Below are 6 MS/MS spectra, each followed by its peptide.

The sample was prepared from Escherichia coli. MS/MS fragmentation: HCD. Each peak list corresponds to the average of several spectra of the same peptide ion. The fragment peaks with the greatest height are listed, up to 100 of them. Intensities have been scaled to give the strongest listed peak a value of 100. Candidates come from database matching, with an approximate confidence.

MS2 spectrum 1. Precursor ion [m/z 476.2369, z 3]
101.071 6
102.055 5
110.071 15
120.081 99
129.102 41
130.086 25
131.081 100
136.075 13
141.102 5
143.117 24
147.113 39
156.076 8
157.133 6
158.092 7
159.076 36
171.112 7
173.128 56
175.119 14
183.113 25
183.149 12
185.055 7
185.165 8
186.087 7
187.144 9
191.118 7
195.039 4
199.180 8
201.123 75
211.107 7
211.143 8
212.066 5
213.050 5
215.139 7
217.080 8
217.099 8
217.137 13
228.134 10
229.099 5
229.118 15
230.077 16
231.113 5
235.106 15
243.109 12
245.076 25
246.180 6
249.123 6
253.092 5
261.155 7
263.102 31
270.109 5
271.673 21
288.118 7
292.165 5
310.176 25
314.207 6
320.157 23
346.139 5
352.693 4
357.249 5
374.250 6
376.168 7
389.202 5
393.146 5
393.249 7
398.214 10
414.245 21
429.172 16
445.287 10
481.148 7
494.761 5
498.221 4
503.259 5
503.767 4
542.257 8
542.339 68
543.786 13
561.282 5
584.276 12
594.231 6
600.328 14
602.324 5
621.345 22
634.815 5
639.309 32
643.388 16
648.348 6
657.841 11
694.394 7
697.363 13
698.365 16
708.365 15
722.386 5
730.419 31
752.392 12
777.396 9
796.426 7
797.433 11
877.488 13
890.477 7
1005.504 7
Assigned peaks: 131.081 -> a2+; 120.081 -> immonium F; 542.339 -> y5+; 129.102 -> y1-H2O+; 147.113 -> y1+; 159.076 -> b2+; 730.419 -> y7+; 130.086 -> y1-NH3+; 271.673 -> y5++; 643.388 -> y6+; 877.488 -> y8+; 445.287 -> y4+; 374.250 -> y3+; 561.282 -> y10++; 494.761 -> y9-H2O++; 634.815 -> y11++; 102.055 -> immonium E; 503.767 -> y9++
First choice: SAFDEFSTPAARK
Conf.: very strong, 99%
PTMs: none; Protein's organism: Escherichia coli

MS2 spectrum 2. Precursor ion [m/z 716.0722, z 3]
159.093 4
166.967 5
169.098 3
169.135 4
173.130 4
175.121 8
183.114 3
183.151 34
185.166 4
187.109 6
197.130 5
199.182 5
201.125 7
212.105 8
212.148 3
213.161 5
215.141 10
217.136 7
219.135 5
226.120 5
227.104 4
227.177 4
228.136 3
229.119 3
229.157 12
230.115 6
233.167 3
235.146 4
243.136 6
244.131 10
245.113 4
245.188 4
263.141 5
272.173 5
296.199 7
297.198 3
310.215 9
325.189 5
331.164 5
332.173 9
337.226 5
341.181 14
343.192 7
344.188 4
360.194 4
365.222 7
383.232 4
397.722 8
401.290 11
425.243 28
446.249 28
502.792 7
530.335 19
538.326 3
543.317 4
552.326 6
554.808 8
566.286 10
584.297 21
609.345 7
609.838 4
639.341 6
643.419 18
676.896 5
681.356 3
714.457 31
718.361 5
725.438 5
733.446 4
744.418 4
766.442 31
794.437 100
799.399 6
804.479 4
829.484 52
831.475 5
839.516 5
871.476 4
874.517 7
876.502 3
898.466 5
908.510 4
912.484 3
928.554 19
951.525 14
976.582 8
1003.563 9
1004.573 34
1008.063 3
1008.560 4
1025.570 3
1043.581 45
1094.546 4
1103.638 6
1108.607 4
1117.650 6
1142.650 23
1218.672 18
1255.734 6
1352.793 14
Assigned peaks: 794.437 -> b7+; 829.484 -> y7+; 1043.581 -> y9+; 1004.573 -> b9+; 714.457 -> y6+; 766.442 -> a7+; 446.249 -> b8++; 425.243 -> int. PLVD; 1142.650 -> y10+; 584.297 -> b5+; 928.554 -> y8+; 530.335 -> y4+; 1218.672 -> b11+; 643.419 -> y5+; 951.525 -> b17++; 341.181 -> b6++; 1352.793 -> y12+; 401.290 -> y3+; 215.141 -> int. LE-CO; 566.286 -> b5-H2O+; 332.173 -> b6-H2O++; 310.215 -> int. PLV; 976.582 -> a9+; 397.722 -> b7++; 502.792 -> b9++; 343.192 -> b2+; 1255.734 -> y11+; 552.326 -> b10++; 1103.638 -> b10+; 243.136 -> int. LE; 639.341 -> int. PLVDVD; 676.896 -> y12++; 213.161 -> int. LV; 185.166 -> int. LV-CO; 1008.560 -> b18++ iso1; 543.317 -> b10-H2O++; 159.093 -> immonium W; 733.446 -> y13++; 245.188 -> y2+; 609.838 -> b11++; 227.177 -> y2-H2O+; 1008.063 -> b18++; 1025.570 -> y9-H2O+; 681.356 -> b6+
First choice: RWPGSPLPLVDVDALERLL
Conf.: very strong, 99%
PTMs: none

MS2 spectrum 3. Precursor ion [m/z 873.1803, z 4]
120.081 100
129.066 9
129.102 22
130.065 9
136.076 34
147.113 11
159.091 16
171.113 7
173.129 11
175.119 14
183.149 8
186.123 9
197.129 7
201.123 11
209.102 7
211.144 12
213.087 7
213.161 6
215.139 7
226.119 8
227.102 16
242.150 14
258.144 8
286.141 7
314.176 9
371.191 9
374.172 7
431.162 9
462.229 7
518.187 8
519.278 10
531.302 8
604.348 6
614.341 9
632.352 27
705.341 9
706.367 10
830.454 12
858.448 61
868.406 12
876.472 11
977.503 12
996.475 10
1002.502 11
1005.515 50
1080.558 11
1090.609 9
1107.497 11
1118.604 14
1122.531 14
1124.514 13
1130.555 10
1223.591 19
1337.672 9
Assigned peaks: 120.081 -> immonium F; 858.448 -> b7+; 1005.515 -> b8+; 136.076 -> immonium Y; 632.352 -> b5+; 129.102 -> y1-H2O+; 1223.591 -> y10+; 227.102 -> int. PE; 1118.604 -> b9+; 1122.531 -> y19++; 242.150 -> int. LQ; 1124.514 -> y9+; 830.454 -> a7+; 868.406 -> y7+; 1107.497 -> y9-NH3+; 147.113 -> y1+; 996.475 -> y8+; 519.278 -> y4+; 614.341 -> b5-H2O+; 371.191 -> int. ELQ; 705.341 -> y6+; 1090.609 -> a9+; 258.144 -> y2-H2O+; 531.302 -> b4+; 374.172 -> int. PEF; 462.229 -> int. LQGY; 604.348 -> a5+; 213.161 -> int. LV
First choice: RQVFTPEFLQGYADELQMLVQQYADDKEK
Conf.: strong, 90%
PTMs: none; Protein's organism: Escherichia coli

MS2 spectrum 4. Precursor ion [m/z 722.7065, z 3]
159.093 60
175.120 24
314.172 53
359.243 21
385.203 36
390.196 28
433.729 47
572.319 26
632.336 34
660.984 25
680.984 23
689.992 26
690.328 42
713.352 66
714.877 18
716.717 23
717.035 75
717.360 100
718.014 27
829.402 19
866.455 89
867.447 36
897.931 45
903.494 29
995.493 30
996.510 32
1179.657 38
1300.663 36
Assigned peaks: 717.360 -> precursor-NH3+++ iso1; 866.455 -> y8+; 717.035 -> precursor-NH3+++; 433.729 -> y8++; 867.447 -> y8+ iso1; 1300.663 -> b11+; 385.203 -> y7++; 632.336 -> y6+; 996.510 -> b18++; 995.493 -> y9+; 175.120 -> y1+; 716.717 -> precursor-H2O+++; 359.243 -> y3+
First choice: RTEKQFPNGIEPHGTDALR
Conf.: strong, 90%
PTMs: none; Protein's organism: Escherichia coli

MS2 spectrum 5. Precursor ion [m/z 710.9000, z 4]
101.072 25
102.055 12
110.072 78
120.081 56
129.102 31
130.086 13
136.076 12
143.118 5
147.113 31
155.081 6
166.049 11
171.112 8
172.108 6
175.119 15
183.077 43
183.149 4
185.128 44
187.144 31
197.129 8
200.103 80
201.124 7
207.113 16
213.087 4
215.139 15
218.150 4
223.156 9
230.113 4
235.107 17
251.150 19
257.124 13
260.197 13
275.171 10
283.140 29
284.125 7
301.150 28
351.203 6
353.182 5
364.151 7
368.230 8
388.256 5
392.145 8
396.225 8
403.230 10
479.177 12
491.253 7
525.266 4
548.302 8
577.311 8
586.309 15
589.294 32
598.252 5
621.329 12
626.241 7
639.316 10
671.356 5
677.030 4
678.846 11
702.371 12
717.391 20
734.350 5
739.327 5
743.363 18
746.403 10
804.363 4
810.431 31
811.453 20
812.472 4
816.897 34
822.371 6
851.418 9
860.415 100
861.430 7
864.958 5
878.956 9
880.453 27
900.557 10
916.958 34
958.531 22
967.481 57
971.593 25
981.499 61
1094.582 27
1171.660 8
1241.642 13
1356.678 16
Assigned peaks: 110.072 -> immonium H; 120.081 -> immonium F; 129.102 -> y1-H2O+; 810.431 -> b14++; 147.113 -> y1+; 971.593 -> y9+; 101.072 -> immonium Q; 958.531 -> b8+; 586.309 -> b15+++; 130.086 -> y1-NH3+; 260.197 -> y2+; 102.055 -> immonium E; 900.557 -> y8+; 746.403 -> b13++; 878.956 -> b15++; 548.302 -> b9++; 388.256 -> y3+; 525.266 -> int. PLGEQ
First choice: RIDEVVVFHPLGEQHIASIAQIQLK
Conf.: strong, 90%
PTMs: none; Protein's organism: Escherichia coli

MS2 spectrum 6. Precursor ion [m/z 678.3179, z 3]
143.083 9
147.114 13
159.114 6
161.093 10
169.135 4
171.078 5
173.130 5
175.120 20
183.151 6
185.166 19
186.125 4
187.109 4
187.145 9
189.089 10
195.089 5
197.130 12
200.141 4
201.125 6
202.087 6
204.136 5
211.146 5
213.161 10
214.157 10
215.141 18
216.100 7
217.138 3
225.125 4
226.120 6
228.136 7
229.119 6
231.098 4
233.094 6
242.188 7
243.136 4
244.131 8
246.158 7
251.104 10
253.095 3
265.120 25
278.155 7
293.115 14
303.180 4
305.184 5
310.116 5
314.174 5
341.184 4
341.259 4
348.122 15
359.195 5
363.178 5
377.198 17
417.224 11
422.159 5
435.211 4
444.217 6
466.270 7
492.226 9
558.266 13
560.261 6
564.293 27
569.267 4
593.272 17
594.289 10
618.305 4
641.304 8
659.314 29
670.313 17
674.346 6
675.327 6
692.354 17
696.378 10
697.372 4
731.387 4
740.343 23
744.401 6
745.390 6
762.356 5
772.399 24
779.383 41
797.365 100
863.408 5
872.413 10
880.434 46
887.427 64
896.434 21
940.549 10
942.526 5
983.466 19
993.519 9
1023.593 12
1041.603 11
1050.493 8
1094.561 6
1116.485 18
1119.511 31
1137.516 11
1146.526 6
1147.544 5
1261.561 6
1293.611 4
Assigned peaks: 797.365 -> y7+; 887.427 -> b8+; 1119.511 -> b10-H2O+; 659.314 -> b6+; 772.399 -> b7+; 740.343 -> y6+; 896.434 -> y8+; 175.120 -> y1+; 983.466 -> y9+; 215.141 -> int. TI; 377.198 -> y3+; 593.272 -> y5+; 348.122 -> int. TDM; 558.266 -> b5+; 197.130 -> int. TI-H2O; 1137.516 -> b10+; 251.104 -> int. YS; 492.226 -> y4+; 187.145 -> int. TI-CO; 641.304 -> b6-H2O+; 1050.493 -> b9+; 244.131 -> int. SVG; 246.158 -> y2+; 159.114 -> int. SV-CO; 1146.526 -> y10+; 744.401 -> a7+; 226.120 -> int. SVG-H2O; 229.119 -> int. ID; 201.125 -> int. ID-CO; 444.217 -> b8++; 560.261 -> b10-H2O++; 233.094 -> int. YS-H2O; 1261.561 -> y11+; 1147.544 -> y10+ iso1; 762.356 -> b14-H2O++; 187.109 -> int. SV; 569.267 -> b10++; 1293.611 -> b12+; 435.211 -> b8-H2O++
First choice: RQASDTIDYSVGFTDMAR
Conf.: very strong, 99%
PTMs: none; Protein's organism: Escherichia coli